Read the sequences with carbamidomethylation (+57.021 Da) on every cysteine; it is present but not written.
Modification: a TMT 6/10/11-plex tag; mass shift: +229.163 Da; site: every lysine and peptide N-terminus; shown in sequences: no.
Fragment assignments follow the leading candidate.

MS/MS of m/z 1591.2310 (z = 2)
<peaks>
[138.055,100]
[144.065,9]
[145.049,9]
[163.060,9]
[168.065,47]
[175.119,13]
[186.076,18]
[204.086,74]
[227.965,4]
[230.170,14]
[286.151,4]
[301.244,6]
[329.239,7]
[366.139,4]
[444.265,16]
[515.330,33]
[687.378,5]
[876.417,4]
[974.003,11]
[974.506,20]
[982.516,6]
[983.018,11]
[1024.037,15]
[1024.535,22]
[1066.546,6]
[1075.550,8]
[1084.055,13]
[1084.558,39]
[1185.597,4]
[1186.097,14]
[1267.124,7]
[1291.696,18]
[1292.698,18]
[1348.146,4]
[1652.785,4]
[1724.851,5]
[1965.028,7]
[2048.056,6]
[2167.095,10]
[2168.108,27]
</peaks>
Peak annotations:
y1 +R: 175.119
y4 +LVQ: 515.330
y6 +GD: 687.378
y12: 1291.696
b1 +V: 329.239
b2 +D: 444.265
y2-NH3: 286.151
a1: 301.244
HexNAc fragment: 138.055
HexNAc fragment: 144.065
HexNAc-2H2O: 168.065
HexNAc-H2O: 186.076
HexNAc: 204.086
HexHexNAc: 366.139
Y0^2+: 982.516
Y1^2+: 1084.055
Y2^2+: 1185.597
Y1: 2167.095
intact tag: 230.170
Y0^2+ 13C: 983.018
Y1^2+ 13C: 1084.558
Y2^2+ 13C: 1186.097
y12 13C: 1292.698
Y1 13C: 2168.108
What it could be:
- VDN(+1216.42)DSFGSLLGDLVQR with an M+1 precursor 90%
PTMs: an N-glycan of composition HexNAc2Hex5 on N3
Elemental formula: C128[13C]4H215N24[15N]O64
Monoisotopic mass: 3179.4442 Da
Cleavages seen: 6 of 15
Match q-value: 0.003
Protein match: EG:8D8.1 protein (fs(1)N, O76904)
Location: 859-874
Order not shown by the fragments: N3-D4, S5-L10, G11-D12, L13-Q15

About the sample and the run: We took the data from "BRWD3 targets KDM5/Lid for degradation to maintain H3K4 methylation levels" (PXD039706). Sampled organism(s): Drosophila melanogaster. The study asks how the Cul4-DDB1 substrate receptor BRWD3 controls H3K4 methylation in Drosophila. Anti-HA immunoprecipitates from embryos expressing BRWD3-HA and from Oregon-R control embryos (three biological replicates each) were TMT-labelled, pooled and analysed together to find BRWD3 interactors. Digested with trypsin. The instrument in this experiment was Orbitrap Fusion; ions were fragmented by HCD.